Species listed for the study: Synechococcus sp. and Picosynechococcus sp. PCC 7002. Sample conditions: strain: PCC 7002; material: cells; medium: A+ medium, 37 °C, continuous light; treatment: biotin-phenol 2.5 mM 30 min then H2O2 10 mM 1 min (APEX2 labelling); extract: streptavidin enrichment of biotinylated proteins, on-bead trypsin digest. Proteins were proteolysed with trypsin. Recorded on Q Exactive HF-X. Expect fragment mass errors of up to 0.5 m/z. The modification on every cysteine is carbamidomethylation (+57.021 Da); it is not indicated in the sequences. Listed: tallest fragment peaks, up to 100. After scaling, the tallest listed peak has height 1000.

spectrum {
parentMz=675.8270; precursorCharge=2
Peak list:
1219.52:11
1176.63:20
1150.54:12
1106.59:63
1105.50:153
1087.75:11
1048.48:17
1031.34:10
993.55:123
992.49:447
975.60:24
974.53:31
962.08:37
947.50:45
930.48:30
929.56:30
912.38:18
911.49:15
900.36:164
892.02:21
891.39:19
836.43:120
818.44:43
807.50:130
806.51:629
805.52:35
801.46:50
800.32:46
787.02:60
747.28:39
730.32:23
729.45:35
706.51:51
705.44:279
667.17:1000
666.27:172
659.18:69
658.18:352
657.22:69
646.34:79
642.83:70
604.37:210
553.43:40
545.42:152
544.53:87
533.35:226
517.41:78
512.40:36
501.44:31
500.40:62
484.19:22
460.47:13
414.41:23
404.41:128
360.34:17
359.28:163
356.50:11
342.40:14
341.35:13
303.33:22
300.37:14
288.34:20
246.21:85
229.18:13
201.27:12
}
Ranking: {"MNLWTTAETQR": "99%"}
Precursor mass error: -0.2 ppm; Protein match: 3-dehydroquinate synthase (aroB, B1XKA0); Neutral mass: 1349.639 Da
Fragment ions: b2-NH3 = 229.18 | b2 = 246.21 | y2 = 303.33 | b3 = 359.28 | b3 13C = 360.34 | y3 = 404.41 | a4 = 517.41 | y4 = 533.35 | y9-H2O²⁺ = 544.53 | b4 = 545.42 | y9²⁺ = 553.43 | y5 = 604.37 | b5 = 646.34 | parent-H2O²⁺ = 667.17 | y6 = 705.44 | y6 13C = 706.51 | b6-H2O = 729.45 | b7-NH3 = 801.46 | y7 = 806.51 | y7 13C = 807.50 | b7 = 818.44 | b8-H2O = 929.56 | b8 = 947.50 | y8-H2O = 974.53 | y8 = 992.49 | y8 13C = 993.55 | y9 = 1105.50 | y9 13C = 1106.59 | b10 = 1176.63